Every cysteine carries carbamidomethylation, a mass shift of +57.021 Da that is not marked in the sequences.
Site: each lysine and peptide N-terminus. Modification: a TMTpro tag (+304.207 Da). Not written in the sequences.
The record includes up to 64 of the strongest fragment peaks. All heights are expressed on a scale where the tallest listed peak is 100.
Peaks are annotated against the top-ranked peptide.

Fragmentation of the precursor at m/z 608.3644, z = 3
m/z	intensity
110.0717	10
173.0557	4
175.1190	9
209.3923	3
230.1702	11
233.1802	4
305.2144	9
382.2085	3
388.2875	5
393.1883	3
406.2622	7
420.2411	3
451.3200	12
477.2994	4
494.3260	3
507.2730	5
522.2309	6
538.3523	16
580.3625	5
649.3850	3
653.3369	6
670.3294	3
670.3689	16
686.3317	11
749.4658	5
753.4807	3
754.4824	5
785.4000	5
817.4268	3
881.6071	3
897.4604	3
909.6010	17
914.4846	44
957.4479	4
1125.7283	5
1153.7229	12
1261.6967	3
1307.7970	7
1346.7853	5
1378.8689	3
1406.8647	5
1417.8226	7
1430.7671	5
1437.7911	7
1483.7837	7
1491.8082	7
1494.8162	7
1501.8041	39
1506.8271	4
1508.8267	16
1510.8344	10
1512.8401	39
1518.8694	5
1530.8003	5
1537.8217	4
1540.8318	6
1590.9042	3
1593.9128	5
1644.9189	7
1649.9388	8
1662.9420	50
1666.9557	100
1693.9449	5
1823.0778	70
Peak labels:
175.1190: y1
670.3689: y6
817.4268: y7
914.4846: y8
1346.7853: y9
1417.8226: y10
406.2622: b1
477.2994: b2
909.6010: b3
1153.7229: b5
1307.7970: b7
1406.8647: b8
653.3369: y6-NH3
897.4604: y8-NH3
881.6071: a3
1125.7283: a5
1378.8689: a8
1823.0778: precursor
382.2085: PGVQ internal
305.2144: tag ion
Candidates, best first:
1. TAKPFPGVQNR 99%
Formula: C70[13C]14H137N19[15N]4O21; Calculated mass: 1822.0710 Da; Precursor error: +0.2 ppm; Intensity explained: 34%; Bond coverage: 8 of 10; Source protein: Synaptopodin-2 (SYNPO2, A0A9F2R280); Organism: Python bivittatus; Observed mass: 1822.071 Da; Residues the ladder does not order: P6-G7, Q9-N10

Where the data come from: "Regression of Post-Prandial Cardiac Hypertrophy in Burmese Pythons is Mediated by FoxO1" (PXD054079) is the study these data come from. The sample material stems from Python bivittatus. Protein digestion was performed with trypsin. For these measurements the instrument was Q Exactive HF-X. The software merged each recognised isotope cluster into one peak at charge 1.